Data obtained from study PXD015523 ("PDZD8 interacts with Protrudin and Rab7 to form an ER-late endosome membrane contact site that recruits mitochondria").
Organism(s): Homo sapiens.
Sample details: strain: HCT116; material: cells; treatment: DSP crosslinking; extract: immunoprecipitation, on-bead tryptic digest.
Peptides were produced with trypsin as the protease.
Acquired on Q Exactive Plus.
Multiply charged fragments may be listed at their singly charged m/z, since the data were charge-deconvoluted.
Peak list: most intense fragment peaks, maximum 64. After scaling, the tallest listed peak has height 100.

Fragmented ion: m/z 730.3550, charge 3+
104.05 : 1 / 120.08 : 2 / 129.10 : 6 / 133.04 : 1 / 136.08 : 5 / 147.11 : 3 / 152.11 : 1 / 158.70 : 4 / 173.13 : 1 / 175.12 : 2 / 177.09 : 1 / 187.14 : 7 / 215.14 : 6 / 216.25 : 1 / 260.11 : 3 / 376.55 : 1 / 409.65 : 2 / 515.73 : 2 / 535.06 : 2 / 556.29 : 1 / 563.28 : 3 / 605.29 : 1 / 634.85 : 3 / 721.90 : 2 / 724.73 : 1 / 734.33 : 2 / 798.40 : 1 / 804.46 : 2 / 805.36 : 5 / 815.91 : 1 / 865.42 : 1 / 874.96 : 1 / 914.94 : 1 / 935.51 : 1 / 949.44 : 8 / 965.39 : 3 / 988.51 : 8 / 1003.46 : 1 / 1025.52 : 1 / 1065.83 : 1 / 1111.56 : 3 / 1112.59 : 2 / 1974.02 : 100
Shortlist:
- LAEQLRAEAELC(+57.02)AEAEETR, probability 90%
Modifications: carbamidomethylation on C12
Formula: C89H149N27O35S
Mass error: +0.1 ppm
Cleavages seen: 6 of 18
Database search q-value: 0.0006
Precursor neutral mass: 2188.043 Da
Matched peaks:
y7 805.36
y8 965.39
b10 1111.56
y1 175.12
y6 734.33
b10^2+ 556.29
y5 605.29
y15-18^2+ 865.42
imm C(cam) 133.04